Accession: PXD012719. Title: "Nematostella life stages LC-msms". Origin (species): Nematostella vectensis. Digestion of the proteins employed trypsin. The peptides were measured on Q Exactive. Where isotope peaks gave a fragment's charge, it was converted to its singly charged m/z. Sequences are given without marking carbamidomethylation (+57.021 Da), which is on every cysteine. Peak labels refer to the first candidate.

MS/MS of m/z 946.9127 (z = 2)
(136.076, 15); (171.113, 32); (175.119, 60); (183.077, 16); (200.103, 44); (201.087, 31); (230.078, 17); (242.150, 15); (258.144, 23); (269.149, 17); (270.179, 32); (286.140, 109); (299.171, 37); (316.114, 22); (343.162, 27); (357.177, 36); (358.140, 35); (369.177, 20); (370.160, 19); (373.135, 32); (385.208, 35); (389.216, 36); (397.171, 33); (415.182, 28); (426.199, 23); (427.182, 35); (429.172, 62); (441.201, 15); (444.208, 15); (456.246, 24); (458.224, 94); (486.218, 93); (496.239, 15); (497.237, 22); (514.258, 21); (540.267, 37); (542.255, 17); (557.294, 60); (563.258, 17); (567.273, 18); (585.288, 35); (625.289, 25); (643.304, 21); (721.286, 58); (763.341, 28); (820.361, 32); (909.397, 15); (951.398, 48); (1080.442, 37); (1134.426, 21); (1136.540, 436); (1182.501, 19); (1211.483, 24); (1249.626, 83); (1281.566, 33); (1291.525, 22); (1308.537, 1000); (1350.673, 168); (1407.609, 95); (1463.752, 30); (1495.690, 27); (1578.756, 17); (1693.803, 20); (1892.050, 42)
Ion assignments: [(1308.537, "y11"), (286.140, "int DGL"), (1407.609, "y12"), (458.224, "a5"), (486.218, "b5"), (557.294, "a6"), (175.119, "y1"), (721.286, "y6"), (951.398, "y8"), (1080.442, "y9"), (389.216, "y3"), (385.208, "int DGLV"), (358.140, "int PME"), (585.288, "b6"), (373.135, "b4"), (171.113, "int GL"), (820.361, "y7"), (270.179, "int GLV"), (201.087, "b2"), (415.182, "int EDGL"), (1211.483, "y10"), (316.114, "b3"), (1291.525, "y11-17"), (567.273, "b6-18"), (183.077, "b2-18")]
Best candidate: AEDGLVPMEMVGCDVDR (99%)
Precursor mass error: -0.3 ppm; Share of listed intensity explained: 57%; Residues the ladder does not order: A1-E2, G12-D14, V15-D16